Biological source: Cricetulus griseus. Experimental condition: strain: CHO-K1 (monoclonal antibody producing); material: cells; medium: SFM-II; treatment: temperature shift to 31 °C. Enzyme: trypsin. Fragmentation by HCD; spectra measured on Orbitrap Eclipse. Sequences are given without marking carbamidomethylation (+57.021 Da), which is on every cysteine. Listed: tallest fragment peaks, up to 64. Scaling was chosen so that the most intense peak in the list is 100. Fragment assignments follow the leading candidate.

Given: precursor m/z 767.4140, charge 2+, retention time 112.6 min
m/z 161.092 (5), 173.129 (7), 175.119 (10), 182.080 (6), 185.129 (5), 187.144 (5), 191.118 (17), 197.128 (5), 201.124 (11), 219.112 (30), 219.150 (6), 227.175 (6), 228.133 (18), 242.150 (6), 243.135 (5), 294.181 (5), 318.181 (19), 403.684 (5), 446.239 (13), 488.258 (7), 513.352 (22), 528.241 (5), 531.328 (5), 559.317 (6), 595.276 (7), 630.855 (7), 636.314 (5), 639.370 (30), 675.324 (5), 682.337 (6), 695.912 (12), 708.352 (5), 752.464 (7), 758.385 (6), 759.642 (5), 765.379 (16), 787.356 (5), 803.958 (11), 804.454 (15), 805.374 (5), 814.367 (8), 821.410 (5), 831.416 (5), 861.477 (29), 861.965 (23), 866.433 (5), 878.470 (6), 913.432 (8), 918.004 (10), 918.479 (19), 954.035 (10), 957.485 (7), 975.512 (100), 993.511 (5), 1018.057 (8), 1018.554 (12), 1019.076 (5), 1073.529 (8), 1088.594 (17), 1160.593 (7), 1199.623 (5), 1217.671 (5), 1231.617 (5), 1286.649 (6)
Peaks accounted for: {"y(2) +FK": 294.181, "y(5) +EGD": 595.276, "y(6) +L": 708.352, "y(7) +G": 765.379, "y(8) +I": 878.470, "y(9) +P": 975.512, "y(9)++": 488.258, "y(10) +I": 1088.594, "b(2) +AF": 219.112, "b(3) +V": 318.181, "b(4) +Q": 446.239, "b(5) +I": 559.317, "y(9)-H2O": 957.485, "y(11)-NH3": 1199.623, "a(2)": 191.118, "a(5)": 531.328}
Proposed peptide: AFVQIPIGLEGDFK (confidence 99%)
Elemental formula: C73H112N16O20 | Share of listed intensity explained: 38% | Bond coverage: 9 of 13 | Species: Cricetulus griseus | Order not shown by the fragments: A1-F2, E10-D12, F13-K14